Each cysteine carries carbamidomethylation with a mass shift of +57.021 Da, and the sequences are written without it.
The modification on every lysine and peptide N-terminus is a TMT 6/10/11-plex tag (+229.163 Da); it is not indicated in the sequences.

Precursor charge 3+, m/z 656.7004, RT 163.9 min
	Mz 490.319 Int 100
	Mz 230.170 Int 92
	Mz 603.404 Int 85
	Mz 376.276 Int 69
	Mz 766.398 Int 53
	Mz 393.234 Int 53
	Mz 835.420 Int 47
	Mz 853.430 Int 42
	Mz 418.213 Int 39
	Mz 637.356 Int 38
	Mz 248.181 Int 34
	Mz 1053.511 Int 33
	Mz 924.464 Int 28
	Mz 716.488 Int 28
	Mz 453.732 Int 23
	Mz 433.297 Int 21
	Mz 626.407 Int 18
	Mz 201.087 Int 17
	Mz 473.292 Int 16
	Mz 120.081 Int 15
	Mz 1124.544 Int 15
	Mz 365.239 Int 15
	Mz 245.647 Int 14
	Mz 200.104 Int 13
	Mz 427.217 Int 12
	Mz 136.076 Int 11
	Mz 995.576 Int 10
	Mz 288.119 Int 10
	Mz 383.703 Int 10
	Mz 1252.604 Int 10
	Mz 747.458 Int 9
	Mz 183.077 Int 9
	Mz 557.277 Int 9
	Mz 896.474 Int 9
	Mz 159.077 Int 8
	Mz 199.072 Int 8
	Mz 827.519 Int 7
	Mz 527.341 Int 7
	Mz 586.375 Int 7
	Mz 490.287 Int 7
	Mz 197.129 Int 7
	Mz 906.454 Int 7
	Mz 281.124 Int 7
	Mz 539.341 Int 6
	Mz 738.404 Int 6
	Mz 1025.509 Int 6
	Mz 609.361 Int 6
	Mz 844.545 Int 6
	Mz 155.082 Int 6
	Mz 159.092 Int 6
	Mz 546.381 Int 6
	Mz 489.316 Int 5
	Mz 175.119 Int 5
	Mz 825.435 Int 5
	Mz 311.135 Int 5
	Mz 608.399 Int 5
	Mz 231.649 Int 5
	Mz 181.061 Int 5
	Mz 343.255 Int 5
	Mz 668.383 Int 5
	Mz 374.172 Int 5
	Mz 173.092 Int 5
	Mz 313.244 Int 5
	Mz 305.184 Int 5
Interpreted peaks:
376.28 → y1 +K
490.32 → y2 +N
603.40 → y3 +L
716.49 → y4 +L
844.55 → y5 +Q
393.23 → b1 +Y
490.29 → b2 +P
637.36 → b3 +F
766.40 → b4 +E
853.43 → b5 +S
924.46 → b6 +A
1053.51 → b7 +E
1124.54 → b8 +A
1252.60 → b9 +Q
473.29 → y2-17
586.38 → y3-17
827.52 → y5-17
835.42 → b5-18
906.45 → b6-18
365.24 → a1
609.36 → a3
738.40 → a4
825.44 → a5
896.47 → a6
1025.51 → a7
159.08 → int. SA
173.09 → int. AE-28
183.08 → int. AE-18
200.10 → int. AQ
201.09 → int. AE
288.12 → int. ESA
374.17 → int. PFE
120.08 → Imm-F
136.08 → Imm-Y
230.17 → cleaved tag
Candidates, best first:
1. YPFESAEAQLLNK: almost certain
Mods: only the fixed ones; Calculated monoisotopic mass: 1967.0770 Da; Explained intensity: 74%; Residues whose order the peaks leave open: none

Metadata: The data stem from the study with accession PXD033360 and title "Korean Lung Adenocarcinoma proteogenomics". Sample from Homo sapiens. Recorded for this sample: material: lung tissue; clinical group: never-smoker lung adenocarcinoma without EGFR or ALK alteration; extract: tryptic peptides, high-pH reversed-phase fraction, global proteome; fraction: 24. The digestion used trypsin. How were the spectra acquired? On Q Exactive, using HCD.